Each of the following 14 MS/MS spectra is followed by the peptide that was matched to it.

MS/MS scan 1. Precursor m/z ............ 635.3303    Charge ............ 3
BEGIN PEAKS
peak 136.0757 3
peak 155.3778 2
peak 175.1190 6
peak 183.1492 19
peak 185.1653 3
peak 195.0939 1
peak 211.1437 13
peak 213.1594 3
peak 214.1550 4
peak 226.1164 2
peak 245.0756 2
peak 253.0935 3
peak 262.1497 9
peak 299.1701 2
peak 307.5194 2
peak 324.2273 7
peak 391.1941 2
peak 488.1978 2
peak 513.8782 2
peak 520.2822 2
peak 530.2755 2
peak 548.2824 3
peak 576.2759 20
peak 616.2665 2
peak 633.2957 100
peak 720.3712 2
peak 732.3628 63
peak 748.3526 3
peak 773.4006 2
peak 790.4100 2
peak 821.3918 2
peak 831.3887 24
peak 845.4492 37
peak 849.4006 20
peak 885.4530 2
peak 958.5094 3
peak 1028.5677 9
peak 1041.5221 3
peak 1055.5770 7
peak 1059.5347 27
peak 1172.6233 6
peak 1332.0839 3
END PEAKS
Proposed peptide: DKDEFLTPIIVGGQESR
Probability: 99%
Theoretical neutral mass: 1902.9687 Da
Mass error: +0.2 ppm
Share of listed intensity explained: 89%
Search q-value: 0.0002
Protein: 2,3-bisphosphoglycerate-independent phosphoglycerate mutase (BJF96_g4189, A0A2J8C680)
What each peak is:
- y1, 175.1190
- internal-PI-CO, 183.1492
- internal-IV-CO, 185.1653
- internal-PI, 211.1437
- internal-IV, 213.1594
- b2-H2O, 226.1164
- internal-DE, 245.0756
- y2, 262.1497
- internal-PII, 324.2273
- y3, 391.1941
- b4, 488.1978
- b9++, 530.2755
- y5, 576.2759
- y6-NH3, 616.2665
- y6, 633.2957
- y7, 732.3628
- b6, 748.3526
- b7-H2O, 831.3887
- y8, 845.4492
- b7, 849.4006
- b9-H2O, 1041.5221
- y10, 1055.5770
- b9, 1059.5347
- b10, 1172.6233

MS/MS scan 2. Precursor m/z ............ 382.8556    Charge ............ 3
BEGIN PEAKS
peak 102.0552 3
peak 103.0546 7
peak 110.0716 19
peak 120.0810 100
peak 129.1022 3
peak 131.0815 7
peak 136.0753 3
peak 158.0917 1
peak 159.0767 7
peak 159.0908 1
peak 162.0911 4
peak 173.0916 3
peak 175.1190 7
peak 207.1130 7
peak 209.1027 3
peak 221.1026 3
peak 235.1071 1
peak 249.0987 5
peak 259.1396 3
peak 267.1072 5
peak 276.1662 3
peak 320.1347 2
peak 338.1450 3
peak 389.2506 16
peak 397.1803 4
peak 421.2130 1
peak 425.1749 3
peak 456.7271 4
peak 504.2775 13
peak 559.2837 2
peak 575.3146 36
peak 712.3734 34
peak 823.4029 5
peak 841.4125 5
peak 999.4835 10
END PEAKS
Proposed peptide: FSAEHADLTR
Probability: 99%
Theoretical neutral mass: 1145.5465 Da
Mass error: -1.4 ppm
Share of listed intensity explained: 91%
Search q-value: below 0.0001
Protein: Transketolase (BJF96_g2608, A0A2J8FS45)
What each peak is:
- immonium E, 102.0552
- immonium H, 110.0716
- immonium F, 120.0810
- internal-SA-CO, 131.0815
- y1-NH3, 158.0917
- internal-SA, 159.0767
- y1, 175.1190
- a2, 207.1130
- internal-HA, 209.1027
- b2, 235.1071
- internal-EH-H2O, 249.0987
- y2-NH3, 259.1396
- internal-EH, 267.1072
- y2, 276.1662
- internal-AEH-H2O, 320.1347
- internal-AEH, 338.1450
- y3, 389.2506
- y7++, 421.2130
- internal-SAEH, 425.1749
- y8++, 456.7271
- y4, 504.2775
- y5, 575.3146
- y6, 712.3734
- y7-H2O, 823.4029
- y7, 841.4125
- y9, 999.4835

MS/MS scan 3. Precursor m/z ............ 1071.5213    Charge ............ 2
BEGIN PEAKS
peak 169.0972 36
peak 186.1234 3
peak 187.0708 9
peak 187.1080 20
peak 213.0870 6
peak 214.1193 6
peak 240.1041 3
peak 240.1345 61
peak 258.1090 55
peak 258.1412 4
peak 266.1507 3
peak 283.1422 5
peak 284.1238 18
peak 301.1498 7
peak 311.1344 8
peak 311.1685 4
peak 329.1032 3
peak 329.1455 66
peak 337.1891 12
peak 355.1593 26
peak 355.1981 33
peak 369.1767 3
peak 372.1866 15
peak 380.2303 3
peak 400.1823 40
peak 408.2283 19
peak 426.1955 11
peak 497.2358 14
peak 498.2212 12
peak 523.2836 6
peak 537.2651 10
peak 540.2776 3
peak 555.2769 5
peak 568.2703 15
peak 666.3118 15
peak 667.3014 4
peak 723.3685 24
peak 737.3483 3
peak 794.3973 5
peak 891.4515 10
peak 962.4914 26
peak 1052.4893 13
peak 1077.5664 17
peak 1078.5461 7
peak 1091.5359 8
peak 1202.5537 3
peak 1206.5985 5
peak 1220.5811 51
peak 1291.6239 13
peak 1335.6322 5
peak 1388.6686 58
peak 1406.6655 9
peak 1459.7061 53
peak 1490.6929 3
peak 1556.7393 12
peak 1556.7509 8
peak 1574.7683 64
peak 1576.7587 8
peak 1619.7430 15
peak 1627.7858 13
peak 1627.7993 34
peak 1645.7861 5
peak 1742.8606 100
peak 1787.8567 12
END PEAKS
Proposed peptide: ADAAAPAPAAEEPKAEEPAPAAP
Probability: 99%
Theoretical neutral mass: 2141.0277 Da
Mass error: +0.2 ppm
Share of listed intensity explained: 75%
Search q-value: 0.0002
Protein: 14-3-3 domain-containing protein (BJF96_g7438, A0A2J8BWQ1)
What each peak is:
- y2-H2O, 169.0972
- b2, 187.0708
- y2, 187.1080
- internal-AAA, 214.1193
- y3-H2O, 240.1345
- b3, 258.1090
- y3, 258.1412
- internal-PAP, 266.1507
- a4, 301.1498
- b4-H2O, 311.1344
- internal-AAAP, 311.1685
- b4, 329.1455
- y4-H2O, 337.1891
- y4, 355.1981
- internal-PAAE, 369.1767
- a5, 372.1866
- b5, 400.1823
- b6, 497.2358
- internal-PAAEE, 498.2212
- y6, 523.2836
- internal-PAPAAE, 537.2651
- a7, 540.2776
- internal-PKAEE, 555.2769
- b7, 568.2703
- b16-NH3++, 737.3483
- y10-H2O, 962.4914
- y11, 1077.5664
- y12, 1206.5985
- y13, 1335.6322
- y14-H2O, 1388.6686
- y14, 1406.6655
- y15-H2O, 1459.7061
- b16, 1490.6929
- y16-H2O, 1556.7509
- y16, 1574.7683
- b17, 1619.7430
- y17-H2O, 1627.7993
- y17, 1645.7861
- y18, 1742.8606
- b19, 1787.8567

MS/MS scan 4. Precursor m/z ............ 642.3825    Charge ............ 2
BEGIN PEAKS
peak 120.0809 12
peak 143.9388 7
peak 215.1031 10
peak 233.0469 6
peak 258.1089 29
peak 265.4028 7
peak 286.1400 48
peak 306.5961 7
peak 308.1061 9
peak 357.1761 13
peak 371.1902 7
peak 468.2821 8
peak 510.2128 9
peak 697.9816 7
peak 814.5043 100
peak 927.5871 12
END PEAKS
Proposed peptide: VDAALPLSGLVTK
Probability: 90%
Theoretical neutral mass: 1282.7497 Da
Mass error: +0.6 ppm
Share of listed intensity explained: 78%
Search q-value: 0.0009
Protein: Urease accessory protein UreD (BJF96_g5882, A0A2J8D2I7)
What each peak is:
- b2, 215.1031
- internal-DAA, 258.1089
- b3, 286.1400
- b4, 357.1761
- internal-DAAL, 371.1902
- internal-PLSGL, 468.2821
- y8, 814.5043
- y9, 927.5871

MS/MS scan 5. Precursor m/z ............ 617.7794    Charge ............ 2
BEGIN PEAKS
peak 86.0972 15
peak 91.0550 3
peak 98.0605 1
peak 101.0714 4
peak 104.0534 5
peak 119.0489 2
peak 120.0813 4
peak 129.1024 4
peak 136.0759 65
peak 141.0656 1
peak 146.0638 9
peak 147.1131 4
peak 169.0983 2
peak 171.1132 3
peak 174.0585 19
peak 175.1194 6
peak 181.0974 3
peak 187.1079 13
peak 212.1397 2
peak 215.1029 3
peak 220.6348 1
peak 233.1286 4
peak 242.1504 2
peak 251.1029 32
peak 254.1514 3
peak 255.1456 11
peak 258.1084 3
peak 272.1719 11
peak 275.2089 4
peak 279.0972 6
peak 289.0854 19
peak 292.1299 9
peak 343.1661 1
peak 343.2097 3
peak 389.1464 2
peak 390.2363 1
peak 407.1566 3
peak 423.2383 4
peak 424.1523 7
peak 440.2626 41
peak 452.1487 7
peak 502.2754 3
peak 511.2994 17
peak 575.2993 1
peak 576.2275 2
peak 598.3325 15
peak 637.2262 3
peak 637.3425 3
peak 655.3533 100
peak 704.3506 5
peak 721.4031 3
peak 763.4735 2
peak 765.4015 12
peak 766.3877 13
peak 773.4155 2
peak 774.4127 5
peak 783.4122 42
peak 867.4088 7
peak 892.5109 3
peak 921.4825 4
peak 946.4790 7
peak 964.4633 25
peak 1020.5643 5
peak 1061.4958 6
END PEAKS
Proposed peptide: [Acetyl]-MDYQGSAPAPR
Probability: 99%
Theoretical neutral mass: 1233.5448 Da
Mass error: -0.5 ppm
Share of listed intensity explained: 76%
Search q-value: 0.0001
What each peak is:
- immonium Q, 101.0714
- immonium M, 104.0534
- immonium Y, 136.0759
- a1, 146.0638
- internal-AP, 169.0983
- b1, 174.0585
- y1, 175.1194
- internal-DY-CO, 251.1029
- y2-NH3, 255.1456
- y2, 272.1719
- internal-DY, 279.0972
- b2, 289.0854
- internal-YQ, 292.1299
- y3, 343.2097
- internal-DYQ, 407.1566
- y4-NH3, 423.2383
- a3, 424.1523
- y4, 440.2626
- b3, 452.1487
- y5, 511.2994
- y6, 598.3325
- b5, 637.2262
- y7-H2O, 637.3425
- y7, 655.3533
- y8-H2O, 765.4015
- y8-NH3, 766.3877
- y8, 783.4122
- y9, 946.4790
- y10, 1061.4958

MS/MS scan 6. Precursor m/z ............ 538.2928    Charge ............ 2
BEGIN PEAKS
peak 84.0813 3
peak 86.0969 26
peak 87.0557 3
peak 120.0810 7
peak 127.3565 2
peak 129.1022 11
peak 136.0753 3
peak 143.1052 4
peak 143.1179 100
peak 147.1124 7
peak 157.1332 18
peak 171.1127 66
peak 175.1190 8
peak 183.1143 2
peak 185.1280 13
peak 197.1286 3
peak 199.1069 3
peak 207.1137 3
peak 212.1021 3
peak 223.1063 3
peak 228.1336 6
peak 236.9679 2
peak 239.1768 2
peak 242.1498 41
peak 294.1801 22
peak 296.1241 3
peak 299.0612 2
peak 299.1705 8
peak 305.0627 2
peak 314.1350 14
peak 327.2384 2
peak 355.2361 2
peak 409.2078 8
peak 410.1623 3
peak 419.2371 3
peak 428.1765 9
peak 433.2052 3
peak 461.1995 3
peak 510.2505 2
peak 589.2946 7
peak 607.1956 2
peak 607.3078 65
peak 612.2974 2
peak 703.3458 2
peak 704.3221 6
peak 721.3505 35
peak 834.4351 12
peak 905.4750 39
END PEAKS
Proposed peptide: AVALNPTDFK
Probability: 99%
Theoretical neutral mass: 1074.5710 Da
Mass error: +0.1 ppm
Share of listed intensity explained: 92%
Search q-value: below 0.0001
Protein: Enoyl reductase (ER) domain-containing protein (BJF96_g7639, A0A2J8E3R8)
What each peak is:
- immonium K-NH3, 84.0813
- immonium L/I, 86.0969
- immonium N, 87.0557
- immonium F, 120.0810
- y1-H2O, 129.1022
- a2, 143.1179
- y1, 147.1124
- internal-AL-CO, 157.1332
- b2, 171.1127
- internal-AL, 185.1280
- internal-PT, 199.1069
- internal-NP, 212.1021
- internal-LN, 228.1336
- b3, 242.1498
- y2, 294.1801
- internal-PTD-H2O, 296.1241
- internal-ALN, 299.1705
- internal-PTD, 314.1350
- a4, 327.2384
- b4, 355.2361
- y3, 409.2078
- internal-NPTD, 428.1765
- internal-PTDF, 461.1995
- y4, 510.2505
- y5-H2O, 589.2946
- y5, 607.3078
- y6-H2O, 703.3458
- y6-NH3, 704.3221
- y6, 721.3505
- y7, 834.4351
- y8, 905.4750

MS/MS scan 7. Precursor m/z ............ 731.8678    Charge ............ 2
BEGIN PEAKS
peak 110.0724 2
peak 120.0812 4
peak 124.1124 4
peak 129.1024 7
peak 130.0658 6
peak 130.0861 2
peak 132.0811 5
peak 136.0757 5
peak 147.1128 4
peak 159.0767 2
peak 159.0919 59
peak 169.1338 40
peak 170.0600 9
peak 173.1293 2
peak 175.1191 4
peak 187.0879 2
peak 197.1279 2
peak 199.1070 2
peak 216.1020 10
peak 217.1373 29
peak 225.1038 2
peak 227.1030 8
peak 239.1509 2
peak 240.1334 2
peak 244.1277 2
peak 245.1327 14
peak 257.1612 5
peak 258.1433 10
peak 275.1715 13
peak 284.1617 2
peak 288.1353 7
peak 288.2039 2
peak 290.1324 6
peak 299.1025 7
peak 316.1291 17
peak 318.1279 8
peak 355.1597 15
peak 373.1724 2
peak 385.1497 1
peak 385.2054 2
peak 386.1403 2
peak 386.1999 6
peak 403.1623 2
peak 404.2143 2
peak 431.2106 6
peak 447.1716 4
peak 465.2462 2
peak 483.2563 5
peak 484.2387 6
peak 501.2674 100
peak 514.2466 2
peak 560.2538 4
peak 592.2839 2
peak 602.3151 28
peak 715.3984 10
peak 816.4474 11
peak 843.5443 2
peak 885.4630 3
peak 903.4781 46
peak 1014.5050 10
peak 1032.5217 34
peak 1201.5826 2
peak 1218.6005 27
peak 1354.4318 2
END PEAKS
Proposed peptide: LMWESTLTPEQK
Probability: 99%
Theoretical neutral mass: 1461.7174 Da
Mass error: +2.5 ppm
Share of listed intensity explained: 80%
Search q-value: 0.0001
Protein: Nuclear movement protein nudC (BJF96_g841, A0A2J8EES7)
What each peak is:
- y1-H2O, 129.1024
- y1-NH3, 130.0861
- y1, 147.1128
- immonium W, 159.0919
- internal-TP, 199.1070
- a2, 217.1373
- internal-PE, 227.1030
- b2, 245.1327
- y2-H2O, 257.1612
- y2-NH3, 258.1433
- y2, 275.1715
- internal-WE-CO, 288.1353
- internal-MW-CO, 290.1324
- internal-WE, 316.1291
- internal-MW, 318.1279
- internal-PEQ, 355.1597
- internal-WES-H2O, 385.1497
- y3-H2O, 386.1999
- internal-WES, 403.1623
- y3, 404.2143
- b3, 431.2106
- internal-MWE, 447.1716
- y4-H2O, 483.2563
- y4-NH3, 484.2387
- y4, 501.2674
- b4, 560.2538
- y5, 602.3151
- y6, 715.3984
- y7, 816.4474
- y8-H2O, 885.4630
- y8, 903.4781
- y9-H2O, 1014.5050
- y9, 1032.5217
- y10-NH3, 1201.5826
- y10, 1218.6005

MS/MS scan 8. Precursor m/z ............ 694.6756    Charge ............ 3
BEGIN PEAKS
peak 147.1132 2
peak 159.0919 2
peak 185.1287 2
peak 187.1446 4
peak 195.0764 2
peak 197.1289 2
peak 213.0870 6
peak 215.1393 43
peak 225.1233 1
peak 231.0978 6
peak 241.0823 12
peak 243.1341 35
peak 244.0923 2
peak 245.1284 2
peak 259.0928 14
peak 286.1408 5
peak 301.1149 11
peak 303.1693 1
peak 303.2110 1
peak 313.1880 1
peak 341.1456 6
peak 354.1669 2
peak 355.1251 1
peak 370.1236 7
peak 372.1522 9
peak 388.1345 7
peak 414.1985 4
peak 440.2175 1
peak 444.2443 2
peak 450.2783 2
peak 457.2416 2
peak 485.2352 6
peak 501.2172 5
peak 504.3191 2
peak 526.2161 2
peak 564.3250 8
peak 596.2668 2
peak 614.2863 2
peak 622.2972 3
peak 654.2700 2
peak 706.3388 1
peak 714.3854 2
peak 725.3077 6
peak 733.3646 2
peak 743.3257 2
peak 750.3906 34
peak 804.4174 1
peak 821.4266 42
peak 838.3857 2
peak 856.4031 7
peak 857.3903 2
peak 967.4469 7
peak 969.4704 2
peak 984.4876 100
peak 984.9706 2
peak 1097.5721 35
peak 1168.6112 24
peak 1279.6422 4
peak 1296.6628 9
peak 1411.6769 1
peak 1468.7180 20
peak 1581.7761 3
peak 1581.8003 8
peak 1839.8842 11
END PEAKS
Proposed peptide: IEEELGDQAIYAGENFRK
Probability: 99%
Theoretical neutral mass: 2081.0065 Da
Mass error: -0.8 ppm
Share of listed intensity explained: 86%
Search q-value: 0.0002
Protein: Enolase (BJF96_g7533, A0A2J8FR21)
What each peak is:
- y1, 147.1132
- internal-AI, 185.1287
- a2, 215.1393
- b2-H2O, 225.1233
- internal-EE-CO, 231.0978
- internal-EE-H2O, 241.0823
- b2, 243.1341
- internal-DQ, 244.0923
- internal-EE, 259.0928
- internal-LGD, 286.1408
- internal-GDQ, 301.1149
- y2, 303.2110
- internal-QAI, 313.1880
- b3-H2O, 354.1669
- internal-EEE-H2O, 370.1236
- internal-GDQA, 372.1522
- internal-EEE, 388.1345
- internal-LGDQ, 414.1985
- y3, 450.2783
- b4, 501.2172
- y4, 564.3250
- y6-NH3, 733.3646
- y6, 750.3906
- y7, 821.4266
- b9-H2O, 967.4469
- y8, 984.4876
- y17++, 984.9706
- y9, 1097.5721
- y10, 1168.6112
- y11-NH3, 1279.6422
- y11, 1296.6628
- y12, 1411.6769
- y13, 1468.7180
- y14, 1581.8003
- y16, 1839.8842

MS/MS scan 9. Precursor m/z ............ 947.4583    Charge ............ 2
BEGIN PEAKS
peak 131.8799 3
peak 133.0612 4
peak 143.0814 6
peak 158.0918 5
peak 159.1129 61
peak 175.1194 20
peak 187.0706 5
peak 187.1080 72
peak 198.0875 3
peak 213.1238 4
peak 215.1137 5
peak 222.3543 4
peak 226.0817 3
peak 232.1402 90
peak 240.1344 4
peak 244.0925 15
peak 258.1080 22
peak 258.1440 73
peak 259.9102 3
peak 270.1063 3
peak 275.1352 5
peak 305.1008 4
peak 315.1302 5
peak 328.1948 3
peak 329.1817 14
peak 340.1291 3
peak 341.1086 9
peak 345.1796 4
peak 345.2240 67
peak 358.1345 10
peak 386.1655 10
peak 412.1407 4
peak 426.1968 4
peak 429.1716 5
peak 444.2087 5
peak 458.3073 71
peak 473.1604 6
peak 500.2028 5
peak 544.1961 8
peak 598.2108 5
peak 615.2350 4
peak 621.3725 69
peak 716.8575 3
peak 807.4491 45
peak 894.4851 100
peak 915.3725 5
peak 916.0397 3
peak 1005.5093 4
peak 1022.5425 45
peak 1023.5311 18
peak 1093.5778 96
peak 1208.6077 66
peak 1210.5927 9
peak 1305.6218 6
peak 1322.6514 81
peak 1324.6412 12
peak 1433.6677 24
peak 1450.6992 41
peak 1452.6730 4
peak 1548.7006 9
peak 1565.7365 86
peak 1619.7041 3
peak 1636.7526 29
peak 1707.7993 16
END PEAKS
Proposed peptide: SVAADQNDAQSWYLLGR
Probability: 99%
Theoretical neutral mass: 1892.9017 Da
Mass error: +0.2 ppm
Share of listed intensity explained: 91%
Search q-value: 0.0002
Protein: Uncharacterized protein (BJF96_g444, A0A2J8DS03)
What each peak is:
- internal-AA, 143.0814
- y1-NH3, 158.0918
- a2, 159.1129
- y1, 175.1194
- internal-AD, 187.0706
- b2, 187.1080
- y2-NH3, 215.1137
- y2, 232.1402
- b3-H2O, 240.1344
- internal-DQ, 244.0925
- internal-AAD, 258.1080
- b3, 258.1440
- internal-ADQ, 315.1302
- y3-NH3, 328.1948
- b4, 329.1817
- y3, 345.2240
- internal-DQN, 358.1345
- internal-AADQ, 386.1655
- b5-H2O, 426.1968
- internal-ADQN, 429.1716
- b5, 444.2087
- y4, 458.3073
- internal-DQND, 473.1604
- y5, 621.3725
- y12-H2O++, 716.8575
- y6, 807.4491
- y7, 894.4851
- y8-NH3, 1005.5093
- y8, 1022.5425
- y9, 1093.5778
- y10, 1208.6077
- y11-NH3, 1305.6218
- y11, 1322.6514
- y12-NH3, 1433.6677
- y12, 1450.6992
- y13-NH3, 1548.7006
- y13, 1565.7365
- y14, 1636.7526
- y15, 1707.7993

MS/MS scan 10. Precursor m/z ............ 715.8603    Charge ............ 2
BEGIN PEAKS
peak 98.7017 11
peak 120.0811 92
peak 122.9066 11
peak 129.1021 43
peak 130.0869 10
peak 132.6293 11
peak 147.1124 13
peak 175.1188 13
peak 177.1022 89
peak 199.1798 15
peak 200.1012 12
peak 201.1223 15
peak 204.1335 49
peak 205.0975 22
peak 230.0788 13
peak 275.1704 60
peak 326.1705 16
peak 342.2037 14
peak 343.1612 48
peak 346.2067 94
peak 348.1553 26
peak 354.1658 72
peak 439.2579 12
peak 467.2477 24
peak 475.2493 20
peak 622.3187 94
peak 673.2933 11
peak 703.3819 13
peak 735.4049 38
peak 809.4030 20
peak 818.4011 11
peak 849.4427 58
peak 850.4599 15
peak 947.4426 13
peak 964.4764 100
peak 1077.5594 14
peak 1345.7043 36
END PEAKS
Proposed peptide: [Gln->pyro-Glu]-QELLDNIFEAAGK
Probability: 99%
Theoretical neutral mass: 1429.7089 Da
Mass error: -2.0 ppm
Share of listed intensity explained: 77%
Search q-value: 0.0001
Protein: Vacuolar ATP synthase subunit E (BJF96_g3762, A0A2J8EQU3)
What each peak is:
- immonium F, 120.0811
- y1-H2O, 129.1021
- y1-NH3, 130.0869
- y1, 147.1124
- internal-AAG, 200.1012
- y2, 204.1335
- internal-DN, 230.0788
- y3, 275.1704
- a3, 326.1705
- internal-LLD, 342.2037
- internal-LDN, 343.1612
- y4, 346.2067
- internal-FEA, 348.1553
- b3, 354.1658
- b4, 467.2477
- y5, 475.2493
- y6, 622.3187
- y7, 735.4049
- b7, 809.4030
- y8, 849.4427
- y9-NH3, 947.4426
- y9, 964.4764
- y10, 1077.5594

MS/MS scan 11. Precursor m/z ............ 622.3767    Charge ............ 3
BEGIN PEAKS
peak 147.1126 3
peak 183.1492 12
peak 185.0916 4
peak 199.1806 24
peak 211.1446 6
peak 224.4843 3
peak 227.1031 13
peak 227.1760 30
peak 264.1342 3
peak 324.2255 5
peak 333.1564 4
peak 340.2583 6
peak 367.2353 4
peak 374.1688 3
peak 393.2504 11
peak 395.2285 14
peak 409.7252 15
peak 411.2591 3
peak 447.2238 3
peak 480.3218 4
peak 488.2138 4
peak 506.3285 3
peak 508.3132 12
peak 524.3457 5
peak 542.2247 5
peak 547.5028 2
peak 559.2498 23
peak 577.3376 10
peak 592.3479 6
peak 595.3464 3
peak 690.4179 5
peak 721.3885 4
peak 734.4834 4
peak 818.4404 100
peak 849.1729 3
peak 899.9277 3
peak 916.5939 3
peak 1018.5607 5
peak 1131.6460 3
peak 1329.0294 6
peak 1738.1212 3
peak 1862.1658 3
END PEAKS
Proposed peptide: LLLPSPILSIPEFNAIK
Probability: 99%
Theoretical neutral mass: 1864.1074 Da
Mass error: +0.5 ppm
Share of listed intensity explained: 80%
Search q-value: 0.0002
What each peak is:
- y1, 147.1126
- internal-LP-CO, 183.1492
- internal-PS, 185.0916
- a2, 199.1806
- internal-LP, 211.1446
- internal-PE, 227.1031
- b2, 227.1760
- internal-FNA, 333.1564
- b3, 340.2583
- internal-LPSP, 395.2285
- y7++, 409.7252
- internal-LLPS, 411.2591
- internal-PEFN, 488.2138
- internal-PSPIL, 508.3132
- b5, 524.3457
- internal-PEFNA, 559.2498
- y5, 592.3479
- internal-PSPILS, 595.3464
- y6, 721.3885
- b7, 734.4834
- y7, 818.4404
- b9-H2O, 916.5939
- y9, 1018.5607
- y10, 1131.6460

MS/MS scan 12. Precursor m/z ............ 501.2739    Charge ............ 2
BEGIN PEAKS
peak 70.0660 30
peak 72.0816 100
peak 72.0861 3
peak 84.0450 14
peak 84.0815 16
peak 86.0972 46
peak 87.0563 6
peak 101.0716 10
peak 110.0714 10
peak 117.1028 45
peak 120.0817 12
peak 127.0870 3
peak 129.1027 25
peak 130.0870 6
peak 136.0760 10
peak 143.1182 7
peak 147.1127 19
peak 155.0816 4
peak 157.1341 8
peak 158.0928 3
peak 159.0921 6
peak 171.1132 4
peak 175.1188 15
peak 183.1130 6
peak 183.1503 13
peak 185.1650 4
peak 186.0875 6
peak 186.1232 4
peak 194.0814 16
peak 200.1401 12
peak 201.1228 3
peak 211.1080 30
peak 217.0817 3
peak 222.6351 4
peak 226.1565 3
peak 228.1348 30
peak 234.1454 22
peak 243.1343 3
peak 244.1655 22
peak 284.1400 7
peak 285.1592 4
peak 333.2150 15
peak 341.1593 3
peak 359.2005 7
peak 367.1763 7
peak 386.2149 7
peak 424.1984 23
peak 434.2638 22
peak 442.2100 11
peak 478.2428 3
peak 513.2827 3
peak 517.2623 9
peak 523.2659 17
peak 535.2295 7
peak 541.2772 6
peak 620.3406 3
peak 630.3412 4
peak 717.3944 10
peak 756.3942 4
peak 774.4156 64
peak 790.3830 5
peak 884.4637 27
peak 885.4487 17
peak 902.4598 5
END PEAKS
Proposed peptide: VQGPWTVSK
Probability: 99%
Theoretical neutral mass: 1000.5342 Da
Mass error: -0.9 ppm
Share of listed intensity explained: 61%
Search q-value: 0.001
What each peak is:
- immonium P, 70.0660
- immonium V, 72.0816
- immonium Q-NH3, 84.0450
- immonium K-NH3, 84.0815
- immonium Q, 101.0716
- internal-GP-CO, 127.0870
- y1-H2O, 129.1027
- y1-NH3, 130.0870
- y1, 147.1127
- internal-GP, 155.0816
- internal-QG-CO, 158.0928
- immonium W, 159.0921
- internal-TV-H2O, 183.1130
- internal-QG, 186.0875
- a2, 200.1401
- internal-TV, 201.1228
- b2-NH3, 211.1080
- b2, 228.1348
- y2, 234.1454
- internal-PW, 284.1400
- b3, 285.1592
- y3, 333.2150
- internal-GPW, 341.1593
- y6++, 359.2005
- y4, 434.2638
- internal-GPWT, 442.2100
- y5, 620.3406
- y6, 717.3944
- y7, 774.4156
- y8-H2O, 884.4637
- y8-NH3, 885.4487

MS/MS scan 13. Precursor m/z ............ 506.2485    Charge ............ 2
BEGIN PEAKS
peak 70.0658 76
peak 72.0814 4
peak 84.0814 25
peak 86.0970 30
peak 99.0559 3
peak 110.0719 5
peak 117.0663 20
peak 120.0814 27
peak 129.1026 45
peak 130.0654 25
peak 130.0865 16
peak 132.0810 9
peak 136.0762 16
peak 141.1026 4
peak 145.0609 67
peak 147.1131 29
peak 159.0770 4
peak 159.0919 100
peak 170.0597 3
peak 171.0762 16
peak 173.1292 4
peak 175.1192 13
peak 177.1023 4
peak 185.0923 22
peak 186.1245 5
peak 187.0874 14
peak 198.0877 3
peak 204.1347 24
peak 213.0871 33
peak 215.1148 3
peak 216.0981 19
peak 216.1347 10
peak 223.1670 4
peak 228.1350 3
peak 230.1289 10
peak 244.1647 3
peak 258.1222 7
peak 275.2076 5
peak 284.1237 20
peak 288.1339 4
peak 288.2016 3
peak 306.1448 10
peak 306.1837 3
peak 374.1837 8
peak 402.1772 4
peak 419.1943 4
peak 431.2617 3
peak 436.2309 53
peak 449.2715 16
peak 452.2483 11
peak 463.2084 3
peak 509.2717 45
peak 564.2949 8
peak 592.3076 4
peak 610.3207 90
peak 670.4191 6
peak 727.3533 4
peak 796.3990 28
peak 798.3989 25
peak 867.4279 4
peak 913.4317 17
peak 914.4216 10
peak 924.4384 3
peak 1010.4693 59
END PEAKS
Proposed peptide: SGAWTGFTGK
Probability: 99%
Theoretical neutral mass: 1010.4821 Da
Mass error: +0.3 ppm
Share of listed intensity explained: 52%
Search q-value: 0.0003
What each peak is:
- immonium K-NH3, 84.0814
- a2, 117.0663
- immonium F, 120.0814
- y1-H2O, 129.1026
- y1-NH3, 130.0865
- b2, 145.0609
- y1, 147.1131
- internal-TG, 159.0770
- immonium W, 159.0919
- y2-H2O, 186.1245
- b3-H2O, 198.0877
- y2, 204.1347
- b3, 216.0981
- internal-AW-CO, 230.1289
- internal-AW, 258.1222
- internal-WT, 288.1339
- internal-TGF, 306.1448
- a4, 374.1837
- b4, 402.1772
- y4, 452.2483
- y5, 509.2717
- y6-H2O, 592.3076
- y6, 610.3207
- y7, 796.3990

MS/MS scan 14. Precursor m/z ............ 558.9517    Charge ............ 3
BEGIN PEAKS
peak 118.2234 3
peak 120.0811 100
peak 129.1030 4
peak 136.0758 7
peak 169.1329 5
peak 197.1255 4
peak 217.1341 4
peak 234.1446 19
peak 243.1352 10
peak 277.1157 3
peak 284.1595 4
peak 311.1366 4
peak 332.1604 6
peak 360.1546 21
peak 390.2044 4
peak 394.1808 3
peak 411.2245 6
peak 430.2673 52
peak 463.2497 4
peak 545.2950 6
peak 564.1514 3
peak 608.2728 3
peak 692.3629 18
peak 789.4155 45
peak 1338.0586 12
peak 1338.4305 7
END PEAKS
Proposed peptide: YSVLEFFPFDPVSK
Probability: 90%
Theoretical neutral mass: 1673.8341 Da
Mass error: -0.5 ppm
Share of listed intensity explained: 82%
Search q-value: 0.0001
Protein: Plasma membrane ATPase (BJF96_g5017, A0A2J8C3N6)
What each peak is:
- immonium F, 120.0811
- y1-H2O, 129.1030
- immonium Y, 136.0758
- y2, 234.1446
- internal-LE, 243.1352
- internal-PVS, 284.1595
- b3-H2O, 332.1604
- internal-PFD, 360.1546
- internal-LEF, 390.2044
- y4, 430.2673
- y5, 545.2950
- y6, 692.3629
- y7, 789.4155

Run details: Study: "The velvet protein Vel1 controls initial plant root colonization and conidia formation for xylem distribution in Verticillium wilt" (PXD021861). The origin of the sample is Verticillium dahliae JR2. enzyme=trypsin. Spectrometer: Q Exactive HF. Peaks come from MaxQuant's processed lists, in which most multiply charged fragments are given as 1+.